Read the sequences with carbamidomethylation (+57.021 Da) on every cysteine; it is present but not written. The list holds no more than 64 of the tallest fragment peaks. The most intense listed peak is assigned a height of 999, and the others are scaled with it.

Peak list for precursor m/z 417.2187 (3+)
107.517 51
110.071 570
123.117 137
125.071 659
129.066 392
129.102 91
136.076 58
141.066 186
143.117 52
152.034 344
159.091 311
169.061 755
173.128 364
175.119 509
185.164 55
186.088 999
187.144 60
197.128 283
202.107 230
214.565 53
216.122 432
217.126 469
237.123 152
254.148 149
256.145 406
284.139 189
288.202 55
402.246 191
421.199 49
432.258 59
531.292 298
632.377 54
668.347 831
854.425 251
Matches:
1. GQIPWHENIR: 0.99
Modifications: none
Precursor mass error: -1.7 ppm
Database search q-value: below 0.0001
Protein: Cytochrome bc1 complex cytochrome b subunit (DC432_02360, A0A2T7WW73)
Order not fixed by the main ion series: G1-Q2, I3-P4
Assignments:
107.517 51 n/a
110.071 570 Imm-H
123.117 137 n/a
125.071 659 n/a
129.066 392 n/a
129.102 91 n/a
136.076 58 n/a
141.066 186 n/a
143.117 52 n/a
152.034 344 n/a
159.091 311 Imm-W
169.061 755 b2-NH3+
173.128 364 n/a
175.119 509 y1+
185.164 55 n/a
186.088 999 b2+
187.144 60 n/a
197.128 283 n/a
202.107 230 n/a
214.565 53 n/a
216.122 432 n/a
217.126 469 n/a
237.123 152 n/a
254.148 149 n/a
256.145 406 int. PW-CO
284.139 189 int. PW
288.202 55 y2+
402.246 191 y3+
421.199 49 int. PWH
432.258 59 n/a
531.292 298 y4+
632.377 54 n/a
668.347 831 y5+
854.425 251 y6+

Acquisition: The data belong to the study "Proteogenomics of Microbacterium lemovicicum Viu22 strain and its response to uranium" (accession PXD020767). Source organism: Microbacterium sp. LEw-1055. Recorded for this sample: strain: Viu22. The protease used was trypsin. Measured on Q Exactive HF.